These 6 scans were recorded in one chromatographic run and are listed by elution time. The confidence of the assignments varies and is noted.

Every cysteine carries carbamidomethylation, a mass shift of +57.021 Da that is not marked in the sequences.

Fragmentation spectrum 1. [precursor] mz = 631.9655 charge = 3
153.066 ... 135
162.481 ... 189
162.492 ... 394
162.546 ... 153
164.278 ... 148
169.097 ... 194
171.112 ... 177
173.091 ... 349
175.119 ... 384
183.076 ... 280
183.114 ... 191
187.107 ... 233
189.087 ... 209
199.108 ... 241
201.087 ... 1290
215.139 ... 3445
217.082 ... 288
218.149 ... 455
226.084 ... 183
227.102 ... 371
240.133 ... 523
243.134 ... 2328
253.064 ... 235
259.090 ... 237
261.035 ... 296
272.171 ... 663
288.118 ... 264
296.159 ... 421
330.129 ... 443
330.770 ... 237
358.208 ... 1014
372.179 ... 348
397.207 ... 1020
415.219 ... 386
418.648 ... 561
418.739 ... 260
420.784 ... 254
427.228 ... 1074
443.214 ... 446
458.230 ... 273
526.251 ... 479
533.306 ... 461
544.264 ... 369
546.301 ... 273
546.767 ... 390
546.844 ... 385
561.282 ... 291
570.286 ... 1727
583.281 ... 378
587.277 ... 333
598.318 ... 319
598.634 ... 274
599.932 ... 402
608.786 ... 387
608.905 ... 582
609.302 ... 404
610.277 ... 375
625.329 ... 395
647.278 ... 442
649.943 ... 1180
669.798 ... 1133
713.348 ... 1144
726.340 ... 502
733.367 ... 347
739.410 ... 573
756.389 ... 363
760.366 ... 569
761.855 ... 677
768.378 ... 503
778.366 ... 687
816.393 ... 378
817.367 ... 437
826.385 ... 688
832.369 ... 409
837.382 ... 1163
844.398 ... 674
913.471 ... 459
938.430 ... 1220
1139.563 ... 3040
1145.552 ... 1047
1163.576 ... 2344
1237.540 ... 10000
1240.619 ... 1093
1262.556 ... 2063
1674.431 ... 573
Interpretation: IEEALTPESSPSKS[Phospho]PNK
Est. probability: 0.95
Mass error: -1.2 ppm | Measured neutral mass: 1892.875 Da
Ion assignments: internal-TP-CO (171.112), internal-EA-CO (173.091), internal-EA-H2O (183.076), internal-ES-CO (189.087), internal-TP (199.108), internal-EA (201.087), a2 (215.139), internal-ES (217.082), internal-PE (227.102), b2 (243.134), internal-EE (259.090), internal-EEA (330.129), y3 (358.208), b3 (372.179), a4 (415.219), y4-H3PO4 (427.228), b4 (443.214), y11-H3PO4++ (570.286), y11-H2O++ (610.277), y12++ (669.798), y13++ (726.340), y7-H3PO4 (739.410), y14++ (761.855), b15-H3PO4++ (768.378), b15++ (817.367), y15++ (826.385), y7 (837.382), y9-H3PO4 (913.471), y11-H3PO4 (1139.563), y11 (1237.540), y12-H3PO4 (1240.619)

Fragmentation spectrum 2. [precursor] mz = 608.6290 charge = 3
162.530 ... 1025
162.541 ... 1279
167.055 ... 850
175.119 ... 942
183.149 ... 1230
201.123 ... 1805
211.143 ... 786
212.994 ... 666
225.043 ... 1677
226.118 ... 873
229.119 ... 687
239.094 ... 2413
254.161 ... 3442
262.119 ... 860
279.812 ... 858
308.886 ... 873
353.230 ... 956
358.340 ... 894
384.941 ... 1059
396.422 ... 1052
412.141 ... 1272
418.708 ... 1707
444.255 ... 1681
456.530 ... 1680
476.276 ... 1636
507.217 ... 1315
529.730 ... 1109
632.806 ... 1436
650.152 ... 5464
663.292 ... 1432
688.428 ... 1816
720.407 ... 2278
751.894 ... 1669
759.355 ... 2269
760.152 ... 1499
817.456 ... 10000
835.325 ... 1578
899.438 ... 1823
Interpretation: RPS[Phospho]LEQSEPLYATPR
Est. probability: 0.65
Other contenders: RPSLEQS[Phospho]EPLYATPR [0.20]
The fragments leave the site open.
Measured neutral mass: 1822.865 Da
Ion assignments (top candidate): y1 (175.119), b2 (254.161), y4 (444.255), b5 (663.292), y6 (720.407), y7 (817.456)

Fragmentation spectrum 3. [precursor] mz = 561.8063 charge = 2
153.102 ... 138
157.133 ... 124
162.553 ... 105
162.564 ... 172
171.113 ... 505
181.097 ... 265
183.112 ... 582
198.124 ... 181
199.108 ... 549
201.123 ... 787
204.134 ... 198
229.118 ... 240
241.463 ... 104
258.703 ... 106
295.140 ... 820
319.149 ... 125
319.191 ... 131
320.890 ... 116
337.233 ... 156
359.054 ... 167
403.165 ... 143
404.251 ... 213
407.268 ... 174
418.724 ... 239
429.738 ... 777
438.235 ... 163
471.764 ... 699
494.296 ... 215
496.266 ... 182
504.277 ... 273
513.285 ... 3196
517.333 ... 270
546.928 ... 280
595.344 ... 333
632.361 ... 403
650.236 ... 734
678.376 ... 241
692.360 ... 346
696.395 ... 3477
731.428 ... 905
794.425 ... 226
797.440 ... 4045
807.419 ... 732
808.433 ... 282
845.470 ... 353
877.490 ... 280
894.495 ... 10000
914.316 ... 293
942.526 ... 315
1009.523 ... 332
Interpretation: LDPTTTSFLK
Est. probability: 0.99
Mass error: +1.1 ppm | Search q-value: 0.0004 | Measured neutral mass: 1121.598 Da
Ion assignments: internal-PT-CO (171.113), internal-PT-H2O (181.097), internal-PT (199.108), a2 (201.123), b2 (229.118), y3 (407.268), y4 (494.296), y9-H2O++ (496.266), y5 (595.344), y6-H2O (678.376), y6 (696.395), y7 (797.440), y8 (894.495), y9 (1009.523)

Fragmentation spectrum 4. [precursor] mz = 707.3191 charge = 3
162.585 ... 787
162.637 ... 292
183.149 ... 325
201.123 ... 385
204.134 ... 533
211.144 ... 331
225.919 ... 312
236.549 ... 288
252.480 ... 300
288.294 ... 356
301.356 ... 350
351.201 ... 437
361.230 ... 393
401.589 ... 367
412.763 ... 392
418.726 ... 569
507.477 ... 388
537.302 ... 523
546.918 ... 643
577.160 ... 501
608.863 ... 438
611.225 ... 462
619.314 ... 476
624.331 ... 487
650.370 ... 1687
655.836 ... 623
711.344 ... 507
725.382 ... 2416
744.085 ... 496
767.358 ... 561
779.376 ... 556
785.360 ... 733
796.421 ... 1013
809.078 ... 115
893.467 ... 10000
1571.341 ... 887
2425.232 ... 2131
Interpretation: GTLS[Phospho]DSEIETNPATSSVFGK
Est. probability: 0.35
Other contenders: GTLSDS[Phospho]EIETNPATSSVFGK [0.35]; GT[Phospho]LSDSEIETNPATSSVFGK [0.15]
The fragments leave the site open.
Measured neutral mass: 2118.935 Da
Ion assignments (top candidate): y2 (204.134), y3 (351.201), y5 (537.302), y12++ (619.314), y6 (624.331), y7 (725.382), b8-H3PO4 (785.360), y8 (796.421), y9 (893.467)

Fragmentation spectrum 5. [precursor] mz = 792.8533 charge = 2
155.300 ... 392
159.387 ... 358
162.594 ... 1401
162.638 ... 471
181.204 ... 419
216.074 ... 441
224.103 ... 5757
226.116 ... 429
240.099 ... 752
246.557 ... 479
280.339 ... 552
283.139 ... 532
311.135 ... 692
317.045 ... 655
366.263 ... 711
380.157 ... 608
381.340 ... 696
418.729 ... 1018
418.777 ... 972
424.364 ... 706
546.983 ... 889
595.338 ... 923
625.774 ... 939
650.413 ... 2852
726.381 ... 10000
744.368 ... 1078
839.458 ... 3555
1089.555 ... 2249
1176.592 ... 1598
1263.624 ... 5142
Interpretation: S[Phospho]PGSSSYLPSFFTK
Est. probability: 0.90
Mass error: +0.7 ppm | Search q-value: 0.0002 | Measured neutral mass: 1583.692 Da
Ion assignments: b3-H3PO4 (224.103), b4-H3PO4 (311.135), y6 (726.381), y7 (839.458), y9 (1089.555), y10 (1176.592), y11 (1263.624)

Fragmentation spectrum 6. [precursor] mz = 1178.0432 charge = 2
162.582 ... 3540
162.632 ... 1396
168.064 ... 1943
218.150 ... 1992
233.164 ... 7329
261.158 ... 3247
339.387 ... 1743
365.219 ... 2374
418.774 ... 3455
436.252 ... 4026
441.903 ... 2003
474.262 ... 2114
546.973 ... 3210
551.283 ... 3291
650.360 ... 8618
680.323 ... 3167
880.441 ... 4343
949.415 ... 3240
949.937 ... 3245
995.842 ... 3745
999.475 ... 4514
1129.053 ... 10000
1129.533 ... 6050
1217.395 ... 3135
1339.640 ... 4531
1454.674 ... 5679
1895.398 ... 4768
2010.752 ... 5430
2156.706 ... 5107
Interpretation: LFVGGLS[Phospho]FDTTEQSLEDAFAK
Est. probability: 0.90
Mass error: -0.0 ppm | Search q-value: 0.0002 | Measured neutral mass: 2354.072 Da
Ion assignments: y2 (218.150), a2 (233.164), b2 (261.158), y3 (365.219), y4 (436.252), y5 (551.283), y6 (680.323), y8 (880.441), precursor-H3PO4++ (1129.053), y12 (1339.640), y13 (1454.674)

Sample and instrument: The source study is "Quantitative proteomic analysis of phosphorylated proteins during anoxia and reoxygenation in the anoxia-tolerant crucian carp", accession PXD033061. Taxon: Carassius carassius. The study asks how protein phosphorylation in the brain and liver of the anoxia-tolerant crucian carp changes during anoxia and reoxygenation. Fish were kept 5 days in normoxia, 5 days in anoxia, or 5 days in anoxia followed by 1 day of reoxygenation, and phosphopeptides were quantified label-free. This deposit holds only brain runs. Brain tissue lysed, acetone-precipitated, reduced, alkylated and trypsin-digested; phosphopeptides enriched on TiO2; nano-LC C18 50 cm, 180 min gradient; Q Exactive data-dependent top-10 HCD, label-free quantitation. Conditions of this sample: material: brain; extract: phosphopeptides (TiO2 enrichment). The protease used was trypsin. Source instrument: Q Exactive.